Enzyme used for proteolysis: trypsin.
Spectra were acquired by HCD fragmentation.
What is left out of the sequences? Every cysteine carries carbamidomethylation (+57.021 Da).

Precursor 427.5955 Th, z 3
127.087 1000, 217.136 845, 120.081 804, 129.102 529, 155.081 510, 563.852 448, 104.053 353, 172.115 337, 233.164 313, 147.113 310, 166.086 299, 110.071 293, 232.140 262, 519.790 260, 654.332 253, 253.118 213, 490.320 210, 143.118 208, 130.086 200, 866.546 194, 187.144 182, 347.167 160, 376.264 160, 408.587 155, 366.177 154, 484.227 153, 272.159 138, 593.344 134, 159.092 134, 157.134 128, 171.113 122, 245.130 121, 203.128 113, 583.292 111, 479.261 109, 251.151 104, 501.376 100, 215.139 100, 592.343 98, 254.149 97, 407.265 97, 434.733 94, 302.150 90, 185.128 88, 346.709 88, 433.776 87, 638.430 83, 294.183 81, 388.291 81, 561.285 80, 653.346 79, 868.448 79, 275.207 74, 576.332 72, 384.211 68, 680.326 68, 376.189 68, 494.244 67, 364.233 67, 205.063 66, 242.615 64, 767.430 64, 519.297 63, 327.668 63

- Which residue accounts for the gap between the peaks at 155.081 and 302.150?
  The observed gap, 147.069, agrees with the residue mass of phenylalanine (F), 147.068.

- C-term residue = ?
  Lysine (K).

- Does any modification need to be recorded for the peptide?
  No, none to report.

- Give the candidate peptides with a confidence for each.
  GPFIDLHLLKK (high, 99%)

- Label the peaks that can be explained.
  147.113 -> y1; 275.207 -> y2; 388.291 -> y3; 501.376 -> y4; 638.430 -> y5; 376.264 -> y6^2+; 866.546 -> y7; 433.776 -> y7^2+; 490.320 -> y8^2+; 563.852 -> y9^2+; 408.587 -> y10^3+; 155.081 -> b2; 302.150 -> b3; 129.102 -> y1-H2O; 130.086 -> y1-NH3; 127.087 -> a2; 364.233 -> internal LHL; 366.177 -> internal DLH; 376.189 -> internal FID; 479.261 -> internal IDLH; 110.071 -> imm. H; 120.081 -> imm. F